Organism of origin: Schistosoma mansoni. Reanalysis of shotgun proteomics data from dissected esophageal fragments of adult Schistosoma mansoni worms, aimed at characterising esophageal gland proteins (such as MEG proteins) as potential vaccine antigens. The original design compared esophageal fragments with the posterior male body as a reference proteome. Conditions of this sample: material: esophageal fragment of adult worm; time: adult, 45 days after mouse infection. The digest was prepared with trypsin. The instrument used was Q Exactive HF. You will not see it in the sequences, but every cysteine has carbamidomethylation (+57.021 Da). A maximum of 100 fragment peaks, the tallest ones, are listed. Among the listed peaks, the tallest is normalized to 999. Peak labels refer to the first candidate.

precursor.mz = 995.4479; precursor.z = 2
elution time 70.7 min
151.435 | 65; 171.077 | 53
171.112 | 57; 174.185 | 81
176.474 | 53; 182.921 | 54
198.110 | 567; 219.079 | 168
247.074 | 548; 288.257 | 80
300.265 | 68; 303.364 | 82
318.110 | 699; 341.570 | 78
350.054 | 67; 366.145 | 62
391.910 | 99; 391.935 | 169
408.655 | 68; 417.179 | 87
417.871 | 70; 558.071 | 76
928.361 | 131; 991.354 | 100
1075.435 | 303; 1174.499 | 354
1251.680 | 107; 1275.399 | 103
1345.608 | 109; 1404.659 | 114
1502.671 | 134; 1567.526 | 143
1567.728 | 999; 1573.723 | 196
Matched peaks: 171.112 internal AV, 219.079 a2, 247.074 b2, 318.110 b3, 417.179 b4, 928.361 y8, 1075.435 y9, 1174.499 y10, 1345.608 b14-H2O, 1502.671 y14, 1573.723 y15
Suggested sequence: DMAVATGGIVFGDEADMYK, very likely, 90%
Molecular formula: C86H132N20O30S2
Calculated monoisotopic mass: 1988.8860 Da
Intensity explained: 45%
Bond coverage: 7 of 18
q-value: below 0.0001
Protein: Heat shock protein HSP60, putative (A0A3Q0KC41)
Location: 313-331
Taxon: Schistosoma mansoni
Neutral mass: 1988.881 Da